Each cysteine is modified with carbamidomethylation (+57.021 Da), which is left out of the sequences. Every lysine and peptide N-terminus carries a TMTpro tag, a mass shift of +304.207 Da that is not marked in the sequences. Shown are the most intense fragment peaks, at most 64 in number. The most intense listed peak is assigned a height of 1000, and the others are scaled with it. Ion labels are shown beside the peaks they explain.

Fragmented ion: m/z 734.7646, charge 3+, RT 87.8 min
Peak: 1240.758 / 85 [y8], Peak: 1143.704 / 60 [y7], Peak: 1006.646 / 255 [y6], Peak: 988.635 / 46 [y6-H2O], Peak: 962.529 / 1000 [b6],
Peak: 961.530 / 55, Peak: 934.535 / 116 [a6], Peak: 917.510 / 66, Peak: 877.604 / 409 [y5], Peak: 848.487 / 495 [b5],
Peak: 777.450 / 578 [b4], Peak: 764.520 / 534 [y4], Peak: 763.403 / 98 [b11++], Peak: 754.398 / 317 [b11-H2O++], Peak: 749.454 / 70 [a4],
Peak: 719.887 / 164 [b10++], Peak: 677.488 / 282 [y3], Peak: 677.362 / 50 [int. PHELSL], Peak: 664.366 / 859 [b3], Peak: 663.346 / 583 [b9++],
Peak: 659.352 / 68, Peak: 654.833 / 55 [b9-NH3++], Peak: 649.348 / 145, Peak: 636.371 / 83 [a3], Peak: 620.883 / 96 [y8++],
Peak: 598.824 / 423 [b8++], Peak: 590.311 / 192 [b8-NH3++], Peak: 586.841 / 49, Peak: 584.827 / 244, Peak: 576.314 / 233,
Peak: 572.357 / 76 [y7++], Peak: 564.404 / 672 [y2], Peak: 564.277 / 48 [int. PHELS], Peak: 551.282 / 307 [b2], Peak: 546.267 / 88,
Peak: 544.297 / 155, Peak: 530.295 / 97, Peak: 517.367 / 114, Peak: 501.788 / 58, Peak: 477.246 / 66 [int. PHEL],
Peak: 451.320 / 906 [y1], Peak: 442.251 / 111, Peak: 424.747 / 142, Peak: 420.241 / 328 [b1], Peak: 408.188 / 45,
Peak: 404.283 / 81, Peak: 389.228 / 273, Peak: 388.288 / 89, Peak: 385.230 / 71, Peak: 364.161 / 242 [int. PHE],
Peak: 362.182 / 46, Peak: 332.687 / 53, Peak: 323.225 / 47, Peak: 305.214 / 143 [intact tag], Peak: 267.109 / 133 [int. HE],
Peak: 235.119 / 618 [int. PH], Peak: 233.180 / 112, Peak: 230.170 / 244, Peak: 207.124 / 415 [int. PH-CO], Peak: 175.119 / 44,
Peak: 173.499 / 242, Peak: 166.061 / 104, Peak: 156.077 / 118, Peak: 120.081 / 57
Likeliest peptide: DMLLANPHELSLLK
P(correct): 99%
Precursor error: -0.9 ppm; Share of listed intensity explained: 77%; Cleavages seen: 13 of 13; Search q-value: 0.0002; Species: Rattus norvegicus; Stretches of unproven order: none

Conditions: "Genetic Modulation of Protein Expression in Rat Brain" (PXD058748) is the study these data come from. Origin (species): Rattus norvegicus. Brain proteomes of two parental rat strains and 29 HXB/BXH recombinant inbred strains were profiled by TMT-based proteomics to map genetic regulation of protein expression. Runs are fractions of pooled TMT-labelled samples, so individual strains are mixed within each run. Sample conditions: material: whole brain. The proteins had been digested by trypsin. Run on Orbitrap Fusion, fragmented with HCD.